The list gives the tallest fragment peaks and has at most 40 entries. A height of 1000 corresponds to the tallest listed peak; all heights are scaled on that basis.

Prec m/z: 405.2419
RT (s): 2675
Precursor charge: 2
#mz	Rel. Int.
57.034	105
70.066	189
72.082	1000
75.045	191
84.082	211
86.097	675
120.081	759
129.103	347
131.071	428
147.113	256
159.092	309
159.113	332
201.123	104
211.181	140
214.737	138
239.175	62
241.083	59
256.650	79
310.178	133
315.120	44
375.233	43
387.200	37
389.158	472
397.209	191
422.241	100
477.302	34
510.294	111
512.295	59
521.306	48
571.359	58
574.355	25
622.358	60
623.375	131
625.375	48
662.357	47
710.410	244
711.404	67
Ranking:
* VSLLSYK 99%
Modified residues: none | Calculated monoisotopic mass: 808.4695 Da | Precursor error: -0.3 ppm | Explained intensity: 51% | Cleavages seen: 6 of 6 | Protein match: Myosin F, putative (PF3D7_1329100, Q8IE50) | Protein's organism: Plasmodium falciparum | Measured neutral mass: 808.469 Da | Residues the ladder does not order: none
Peak identities:
147.113  y1
310.178  y2
397.209  y3
510.294  y4
623.375  y5
710.410  y6
129.103  y1-H2O
159.113  a2
201.123  internal SL
72.082  imm V
84.082  imm K-NH3
86.097  imm L/I

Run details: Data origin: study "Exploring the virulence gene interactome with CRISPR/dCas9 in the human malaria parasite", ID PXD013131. Sample origin: Plasmodium falciparum 3D7. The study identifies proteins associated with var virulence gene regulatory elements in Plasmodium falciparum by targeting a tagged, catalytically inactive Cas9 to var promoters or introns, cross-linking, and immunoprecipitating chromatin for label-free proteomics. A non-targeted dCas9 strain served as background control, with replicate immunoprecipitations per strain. The sample: strain: 3D7. Peptides were produced with trypsin as the protease. The mass spectrometer used was Q Exactive HF-X, with HCD as the fragmentation method.